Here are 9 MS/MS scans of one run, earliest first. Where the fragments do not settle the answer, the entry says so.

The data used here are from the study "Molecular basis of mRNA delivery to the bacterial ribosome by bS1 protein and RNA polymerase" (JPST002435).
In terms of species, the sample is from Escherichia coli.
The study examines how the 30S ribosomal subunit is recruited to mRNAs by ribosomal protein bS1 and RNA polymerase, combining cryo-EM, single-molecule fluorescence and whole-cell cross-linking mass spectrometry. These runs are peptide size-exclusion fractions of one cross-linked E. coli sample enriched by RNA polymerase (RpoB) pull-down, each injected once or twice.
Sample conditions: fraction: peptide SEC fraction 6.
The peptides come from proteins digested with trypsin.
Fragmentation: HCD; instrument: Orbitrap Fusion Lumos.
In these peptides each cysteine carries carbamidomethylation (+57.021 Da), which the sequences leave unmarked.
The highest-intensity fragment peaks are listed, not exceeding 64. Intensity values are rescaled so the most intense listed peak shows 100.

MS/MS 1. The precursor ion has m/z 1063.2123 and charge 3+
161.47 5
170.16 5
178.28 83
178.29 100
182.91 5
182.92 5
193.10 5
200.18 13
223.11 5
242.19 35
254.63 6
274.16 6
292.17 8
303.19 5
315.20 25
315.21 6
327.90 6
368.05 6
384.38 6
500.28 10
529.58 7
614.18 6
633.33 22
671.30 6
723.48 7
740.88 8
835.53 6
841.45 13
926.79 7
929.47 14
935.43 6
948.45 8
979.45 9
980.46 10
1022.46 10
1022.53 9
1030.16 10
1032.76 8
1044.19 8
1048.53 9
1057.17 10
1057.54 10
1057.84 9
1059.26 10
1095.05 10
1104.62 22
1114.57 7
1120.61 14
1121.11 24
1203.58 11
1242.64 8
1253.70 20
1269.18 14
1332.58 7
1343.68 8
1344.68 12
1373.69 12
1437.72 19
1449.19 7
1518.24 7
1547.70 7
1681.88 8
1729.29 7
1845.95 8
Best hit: VLE[Methyl]NAEGDRTTPSIIAYTQDGETLVGQPAK (doubtful, 10%) or VLENAE[Methyl]GDRTTPSIIAYTQDGETLVGQPAK (doubtful, 10%) or VLENAEGDR[Methyl]TTPSIIAYTQDGETLVGQPAK (doubtful, 5%) or VLENAEGD[Methyl]RTTPSIIAYTQDGETLVGQPAK (doubtful, 5%)
Localization is not certain.
Fragment ions, assuming the first: {"315.20": "y3", "500.28": "y5", "1114.57": "y11", "1242.64": "y12", "1343.68": "y13", "1681.88": "b16", "841.45": "b16^2+", "1095.05": "b20^2+", "1344.68": "b25^2+", "740.88": "b14-17^2+", "1057.54": "prec-17^3+"}

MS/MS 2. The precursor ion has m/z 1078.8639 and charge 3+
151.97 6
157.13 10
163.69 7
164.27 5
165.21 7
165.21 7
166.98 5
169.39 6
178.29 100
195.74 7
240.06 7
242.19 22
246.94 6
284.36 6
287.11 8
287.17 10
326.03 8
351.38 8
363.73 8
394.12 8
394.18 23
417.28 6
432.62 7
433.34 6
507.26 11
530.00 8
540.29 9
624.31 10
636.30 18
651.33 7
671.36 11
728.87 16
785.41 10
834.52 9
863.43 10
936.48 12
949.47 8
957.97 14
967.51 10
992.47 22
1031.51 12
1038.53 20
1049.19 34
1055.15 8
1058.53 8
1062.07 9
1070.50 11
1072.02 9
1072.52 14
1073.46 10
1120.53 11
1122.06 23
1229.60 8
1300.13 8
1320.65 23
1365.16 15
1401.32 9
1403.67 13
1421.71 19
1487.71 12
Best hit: AATGKPLFSSHMIDLSEESLQENIEICSK (fairly confident, 90%)
Fragment ions: {"394.18": "y3", "507.26": "y4", "636.30": "y5", "863.43": "y7", "992.47": "y8", "1120.53": "y9", "1320.65": "y11", "1403.67": "y24^2+", "1031.51": "y27^3+", "671.36": "b13^2+", "728.87": "b14^2+", "785.41": "b15^2+", "957.97": "b18^2+", "1122.06": "b21^2+", "1487.71": "y26-17^2+", "540.29": "b11-18^2+", "287.17": "TGK internal"}

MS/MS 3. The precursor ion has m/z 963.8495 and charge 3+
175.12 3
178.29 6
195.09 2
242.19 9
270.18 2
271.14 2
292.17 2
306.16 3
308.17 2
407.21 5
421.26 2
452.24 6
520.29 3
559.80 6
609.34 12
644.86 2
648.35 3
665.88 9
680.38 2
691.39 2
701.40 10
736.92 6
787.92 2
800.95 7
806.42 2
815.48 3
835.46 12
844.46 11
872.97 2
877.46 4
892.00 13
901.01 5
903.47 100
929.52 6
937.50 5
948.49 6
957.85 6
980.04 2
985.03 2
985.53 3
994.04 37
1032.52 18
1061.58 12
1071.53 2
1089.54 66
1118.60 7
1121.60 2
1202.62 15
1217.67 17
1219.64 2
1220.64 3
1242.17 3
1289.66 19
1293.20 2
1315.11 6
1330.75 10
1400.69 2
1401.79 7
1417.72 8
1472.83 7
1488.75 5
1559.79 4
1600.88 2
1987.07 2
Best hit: GHIINK[Formyl]GEAIGVIAAQSIGEPGTQLTMR (fairly confident, 85%)
Fragment ions: {"175.12": "y1", "306.16": "y2", "407.21": "y3", "520.29": "y4", "648.35": "y5", "806.42": "y7", "903.47": "y8", "452.24": "y8^2+", "1032.52": "y9", "1089.54": "y10", "1202.62": "y11", "1289.66": "y12", "1417.72": "y13", "1488.75": "y14", "1559.79": "y15", "195.09": "b2", "308.17": "b3", "421.26": "b4", "691.39": "b6", "877.46": "b8", "948.49": "b9", "1061.58": "b10", "1118.60": "b11", "559.80": "b11^2+", "1217.67": "b12", "609.34": "b12^2+", "1330.75": "b13", "665.88": "b13^2+", "1401.79": "b14", "701.40": "b14^2+", "1472.83": "b15", "736.92": "b15^2+", "1600.88": "b16", "800.95": "b16^2+", "844.46": "b17^2+", "901.01": "b18^2+", "929.52": "b19^2+", "1987.07": "b20", "994.04": "b20^2+", "1121.60": "b23^2+", "1242.17": "b25^2+", "1071.53": "y10-18", "1400.69": "y13-17", "835.46": "b17-18^2+", "892.00": "b18-18^2+", "985.03": "b20-18^2+", "985.53": "b20-17^2+", "957.85": "prec-18^3+", "270.18": "IGV internal", "271.14": "NK[Formyl] internal"}

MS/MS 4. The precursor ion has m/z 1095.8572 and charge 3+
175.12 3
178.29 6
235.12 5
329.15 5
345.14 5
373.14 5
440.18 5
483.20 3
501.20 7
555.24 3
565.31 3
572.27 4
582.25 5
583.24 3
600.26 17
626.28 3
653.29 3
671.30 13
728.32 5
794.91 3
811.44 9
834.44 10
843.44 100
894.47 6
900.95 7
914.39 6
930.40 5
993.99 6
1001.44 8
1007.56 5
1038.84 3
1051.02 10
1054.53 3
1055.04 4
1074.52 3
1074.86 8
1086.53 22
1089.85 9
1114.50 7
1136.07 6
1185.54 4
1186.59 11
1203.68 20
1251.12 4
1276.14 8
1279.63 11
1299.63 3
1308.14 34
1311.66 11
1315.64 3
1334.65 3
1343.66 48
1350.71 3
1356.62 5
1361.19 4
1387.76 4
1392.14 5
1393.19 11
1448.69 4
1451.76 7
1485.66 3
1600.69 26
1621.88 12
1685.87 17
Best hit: GDGE[Methyl]QVAGGETVANWDPHTM[Oxidation]PVITEVSGFVR (tentative, 60%) or GD[Methyl]GEQVAGGETVANWDPHTM[Oxidation]PVITEVSGFVR (doubtful, 25%)
Localization is not certain.
Fragment ions, assuming the first: {"175.12": "y1", "565.31": "y5", "894.47": "y8", "1007.56": "y9", "1203.68": "y11", "1350.71": "y12", "1451.76": "y13", "794.91": "y14^2+", "1685.87": "y15", "843.44": "y15^2+", "900.95": "y16^2+", "993.99": "y17^2+", "1051.02": "y18^2+", "1086.53": "y19^2+", "1136.07": "y20^2+", "1186.59": "y21^2+", "1251.12": "y22^2+", "1279.63": "y23^2+", "1308.14": "y24^2+", "1343.66": "y25^2+", "1393.19": "y26^2+", "373.14": "b4", "501.20": "b5", "600.26": "b6", "671.30": "b7", "728.32": "b8", "914.39": "b10", "1114.50": "b12", "1185.54": "b13", "1485.66": "b15", "1600.69": "b16", "1387.76": "y13-64", "1621.88": "y15-64", "811.44": "y15-64^2+", "834.44": "y15-18^2+", "1054.53": "y19-64^2+", "1276.14": "y24-64^2+", "1299.63": "y24-17^2+", "1311.66": "y25-64^2+", "1334.65": "y25-18^2+", "1361.19": "y26-64^2+", "582.25": "b6-18", "583.24": "b6-17", "653.29": "b7-18", "345.14": "a4", "572.27": "a6", "1074.52": "prec-64^3+", "1089.85": "prec-18^3+", "235.12": "PH internal", "329.15": "GE[Methyl]Q internal", "483.20": "PHTM[Oxidation] internal", "1055.04": "y19-64^2+ isotope", "1074.86": "prec-64^3+ isotope"}

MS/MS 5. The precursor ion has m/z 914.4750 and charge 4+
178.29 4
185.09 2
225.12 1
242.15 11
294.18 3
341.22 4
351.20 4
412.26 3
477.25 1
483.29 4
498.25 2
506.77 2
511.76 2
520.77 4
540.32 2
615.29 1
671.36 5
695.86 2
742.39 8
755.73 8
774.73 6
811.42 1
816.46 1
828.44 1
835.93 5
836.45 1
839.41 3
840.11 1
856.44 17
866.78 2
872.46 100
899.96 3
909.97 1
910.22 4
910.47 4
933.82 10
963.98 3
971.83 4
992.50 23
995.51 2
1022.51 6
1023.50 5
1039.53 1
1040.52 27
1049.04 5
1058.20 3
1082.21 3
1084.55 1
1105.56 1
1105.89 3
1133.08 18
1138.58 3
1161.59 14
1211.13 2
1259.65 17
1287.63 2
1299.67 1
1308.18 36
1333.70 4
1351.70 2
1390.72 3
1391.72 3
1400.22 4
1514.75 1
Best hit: LQVAAGMANPSPPVGPALGQQGVNIMEFCK[Trimethyl]AFNAK (leaning, 70%) or LQVAAGMANPSPPVGPALGQQGVNIMEFCKAFNAK[Trimethyl] (doubtful, 10%)
Localization is not certain.
Fragment ions, assuming the first: {"1287.63": "y10", "1514.75": "y12", "835.93": "y14^2+", "899.96": "y15^2+", "963.98": "y16^2+", "992.50": "y17^2+", "1049.04": "y18^2+", "1084.55": "y19^2+", "1133.08": "y20^2+", "755.73": "y20^3+", "1161.59": "y21^2+", "774.73": "y21^3+", "1211.13": "y22^2+", "1259.65": "y23^2+", "840.11": "y23^3+", "1308.18": "y24^2+", "872.46": "y24^3+", "1351.70": "y25^2+", "1400.22": "y26^2+", "933.82": "y26^3+", "971.83": "y27^3+", "995.51": "y28^3+", "1058.20": "y30^3+", "1105.56": "y32^3+", "1138.58": "y33^3+", "242.15": "b2", "341.22": "b3", "412.26": "b4", "483.29": "b5", "540.32": "b6", "671.36": "b7", "742.39": "b8", "856.44": "b9", "1040.52": "b11", "1333.70": "b14", "1390.72": "b15", "1299.67": "y24-17^2+", "1391.72": "y26-17^2+", "225.12": "b2-17", "839.41": "b9-17", "1022.51": "b11-18", "1023.50": "b11-17", "828.44": "a9", "909.97": "prec-18^4+", "910.22": "prec-17^4+", "185.09": "PS internal", "294.18": "PPV internal", "351.20": "PPVG internal", "910.47": "prec-17^4+ isotope", "1105.89": "y32^3+ isotope"}

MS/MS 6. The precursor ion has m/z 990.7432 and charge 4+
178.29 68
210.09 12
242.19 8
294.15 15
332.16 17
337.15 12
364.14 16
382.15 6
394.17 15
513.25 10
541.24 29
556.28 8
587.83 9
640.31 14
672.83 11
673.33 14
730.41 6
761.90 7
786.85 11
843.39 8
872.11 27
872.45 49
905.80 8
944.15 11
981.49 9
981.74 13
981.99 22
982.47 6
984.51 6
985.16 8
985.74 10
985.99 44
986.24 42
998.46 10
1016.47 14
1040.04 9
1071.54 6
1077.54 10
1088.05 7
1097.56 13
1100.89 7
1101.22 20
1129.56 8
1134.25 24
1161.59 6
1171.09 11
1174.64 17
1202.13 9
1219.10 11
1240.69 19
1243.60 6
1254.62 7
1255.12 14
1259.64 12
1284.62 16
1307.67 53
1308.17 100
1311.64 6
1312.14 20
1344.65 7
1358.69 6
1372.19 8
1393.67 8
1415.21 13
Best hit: AIQLHPLVCAAYNADFDGDQ[Ammonia-loss]MAVHVPLTLEAQLEAR (doubtful, 30%)
Fragment ions: {"1240.69": "y11", "1255.12": "y23^2+", "1312.14": "y24^2+", "1393.67": "y25^2+", "1174.64": "b11", "587.83": "b11^2+", "761.90": "b14^2+", "986.24": "prec-18^4+"}

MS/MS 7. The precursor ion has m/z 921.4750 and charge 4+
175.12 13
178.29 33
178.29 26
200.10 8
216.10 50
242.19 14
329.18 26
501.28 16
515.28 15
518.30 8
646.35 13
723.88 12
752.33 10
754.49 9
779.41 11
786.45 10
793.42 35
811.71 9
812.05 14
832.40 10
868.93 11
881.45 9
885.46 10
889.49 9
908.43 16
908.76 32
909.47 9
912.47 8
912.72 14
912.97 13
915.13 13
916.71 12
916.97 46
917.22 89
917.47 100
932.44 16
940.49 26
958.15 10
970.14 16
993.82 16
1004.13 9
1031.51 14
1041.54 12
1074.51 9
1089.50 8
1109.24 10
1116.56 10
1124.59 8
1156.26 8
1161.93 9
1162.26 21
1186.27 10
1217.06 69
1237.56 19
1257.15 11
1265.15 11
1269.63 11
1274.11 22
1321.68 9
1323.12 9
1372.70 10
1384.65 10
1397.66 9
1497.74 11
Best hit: not identified

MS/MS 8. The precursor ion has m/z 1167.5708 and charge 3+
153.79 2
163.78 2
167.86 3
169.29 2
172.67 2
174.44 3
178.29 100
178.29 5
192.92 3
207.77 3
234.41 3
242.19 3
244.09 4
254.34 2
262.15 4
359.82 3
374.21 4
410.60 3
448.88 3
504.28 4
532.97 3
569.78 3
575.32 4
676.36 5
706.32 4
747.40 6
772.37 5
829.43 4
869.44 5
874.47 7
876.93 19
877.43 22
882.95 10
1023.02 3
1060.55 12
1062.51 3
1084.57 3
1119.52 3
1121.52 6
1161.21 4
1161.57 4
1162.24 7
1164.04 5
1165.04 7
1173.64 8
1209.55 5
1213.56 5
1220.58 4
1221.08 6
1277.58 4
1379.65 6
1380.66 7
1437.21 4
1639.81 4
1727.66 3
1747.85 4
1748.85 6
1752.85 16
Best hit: VAVQYIEAWISGNGCVPIYGLM[Oxidation]EDAATAEISR isolated at M+1 (fairly confident, 90%)
Fragment ions: {"262.15": "y2", "504.28": "y4", "575.32": "y5", "676.36": "y6", "747.40": "y7", "374.21": "y7^2+", "1062.51": "y10", "1209.55": "y11", "1379.65": "y13", "1752.85": "y16", "876.93": "y16^2+", "1164.04": "y22^2+", "1220.58": "y23^2+", "874.47": "b8", "1060.55": "b9", "1173.64": "b10", "1747.85": "b16", "242.19": "a3", "1161.57": "prec-17^3+", "877.43": "y16^2+ isotope", "1221.08": "y23^2+ isotope", "1380.66": "y13 isotope", "1748.85": "b16 isotope"}

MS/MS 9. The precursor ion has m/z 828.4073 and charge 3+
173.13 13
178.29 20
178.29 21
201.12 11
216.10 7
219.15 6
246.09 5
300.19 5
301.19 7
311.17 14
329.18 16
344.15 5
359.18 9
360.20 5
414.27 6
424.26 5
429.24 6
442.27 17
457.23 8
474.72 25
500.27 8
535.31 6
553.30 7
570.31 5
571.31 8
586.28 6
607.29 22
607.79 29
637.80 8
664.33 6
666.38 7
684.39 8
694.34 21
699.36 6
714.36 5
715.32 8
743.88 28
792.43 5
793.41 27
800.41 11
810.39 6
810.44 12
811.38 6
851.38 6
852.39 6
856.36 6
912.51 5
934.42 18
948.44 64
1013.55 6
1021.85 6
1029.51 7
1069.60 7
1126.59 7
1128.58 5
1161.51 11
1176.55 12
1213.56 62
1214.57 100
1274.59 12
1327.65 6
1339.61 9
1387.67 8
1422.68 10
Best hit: SIVEAALLDTMYDLPSMEDVE[Methyl]K (doubtful, 35%) or SIVEAALLDTMYDLPSME[Methyl]DVEK (doubtful, 35%) or SIVEAALLDTMYDLPSMED[Methyl]VEK (doubtful, 15%)
Localization is not certain.
Fragment ions, assuming the first: {"851.38": "y7", "948.44": "y8", "474.72": "y8^2+", "1176.55": "y10", "1339.61": "y11", "201.12": "b2", "300.19": "b3", "429.24": "b4", "500.27": "b5", "571.31": "b6", "684.39": "b7", "912.51": "b9", "1013.55": "b10", "1422.68": "b13", "553.30": "b6-18", "666.38": "b7-18", "1126.59": "b11-18", "173.13": "a2", "344.15": "EDV internal"}